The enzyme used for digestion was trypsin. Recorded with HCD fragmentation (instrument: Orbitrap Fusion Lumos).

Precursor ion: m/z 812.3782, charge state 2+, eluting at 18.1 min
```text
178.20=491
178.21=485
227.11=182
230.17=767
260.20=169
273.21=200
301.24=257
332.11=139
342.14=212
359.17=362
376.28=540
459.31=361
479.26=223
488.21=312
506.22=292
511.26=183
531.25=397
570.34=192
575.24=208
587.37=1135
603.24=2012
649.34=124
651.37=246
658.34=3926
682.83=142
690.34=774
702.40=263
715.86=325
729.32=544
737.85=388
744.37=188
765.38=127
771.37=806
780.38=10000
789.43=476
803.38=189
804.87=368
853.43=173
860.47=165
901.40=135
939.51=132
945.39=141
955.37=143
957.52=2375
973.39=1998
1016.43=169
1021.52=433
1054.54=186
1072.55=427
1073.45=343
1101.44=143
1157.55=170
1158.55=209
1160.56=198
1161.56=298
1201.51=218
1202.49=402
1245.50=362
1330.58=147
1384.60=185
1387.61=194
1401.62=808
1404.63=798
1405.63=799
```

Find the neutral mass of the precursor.
1622.742 Da. Working: subtract the proton mass 1.00728 from the m/z, then multiply by 2.

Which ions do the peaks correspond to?
376.28 = y1, 651.37 = y3, 853.43 = y5, 1021.52 = y7, 511.26 = y7^2, 690.34 = y10^2, 332.11 = b3, 488.21 = b4, 603.24 = b5, 973.39 = b9, 1101.44 = b10, 459.31 = y2-CH4SO, 587.37 = y3-CH4SO, 702.40 = y4-CH4SO, 789.43 = y5-CH4SO, 860.47 = y6-CH4SO, 957.52 = y7-CH4SO, 479.26 = y7-CH4SO^2, 1072.55 = y8-CH4SO, 658.34 = y10-CH4SO^2, 955.37 = b9-H2O, 575.24 = a5, 945.39 = a9, 1073.45 = a10, 780.38 = prec-CH4SO^2, 803.38 = prec-H2O^2, 230.17 = tag ion

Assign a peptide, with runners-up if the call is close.
[+42.0106]-SDSRDPASDQM[+15.9949]K[+229.1629]
Posterior probability: 99%

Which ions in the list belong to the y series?
y1, y3, y5, y7 and y10.